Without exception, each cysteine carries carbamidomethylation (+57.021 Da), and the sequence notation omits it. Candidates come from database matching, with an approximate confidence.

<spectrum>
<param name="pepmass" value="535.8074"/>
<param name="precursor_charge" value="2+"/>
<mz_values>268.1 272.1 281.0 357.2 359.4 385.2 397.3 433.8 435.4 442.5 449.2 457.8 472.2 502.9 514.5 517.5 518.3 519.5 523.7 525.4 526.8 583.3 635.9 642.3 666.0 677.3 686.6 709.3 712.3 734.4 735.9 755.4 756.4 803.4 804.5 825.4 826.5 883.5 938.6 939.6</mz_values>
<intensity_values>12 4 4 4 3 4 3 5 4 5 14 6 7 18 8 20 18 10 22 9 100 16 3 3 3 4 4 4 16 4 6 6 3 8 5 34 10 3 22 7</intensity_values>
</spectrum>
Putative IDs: {"K[+4.0251]LLEGEESR[+6.0201]": "99%"}
PTMs: a SILAC label on K1 and a heavy SILAC label on R9; Formula: C38[13C]6H73[2H]4N13O17; Monoisotopic mass: 1069.6013 Da; Backbone bonds with an ion: 6 of 8; Residues the ladder does not order: G5-E6, S8-R9
Fragment ions: [(526.8, "precursor-H2O++"), (825.4, "y7"), (938.6, "y8"), (712.3, "y6"), (583.3, "y5"), (268.1, "y2"), (826.5, "y7 13C"), (803.4, "b7"), (939.6, "y8 13C"), (804.5, "b7 13C"), (397.3, "y3"), (359.4, "b3")]

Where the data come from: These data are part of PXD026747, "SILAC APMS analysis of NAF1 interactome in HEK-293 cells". Taxon: Homo sapiens. Experimental condition: strain: Flp-In T-REx 293; material: cells; time: 3 h induction. Proteins were digested with trypsin. Tandem mass spectra were obtained on LTQ Orbitrap Elite. Fragment tolerance: 0.5 m/z.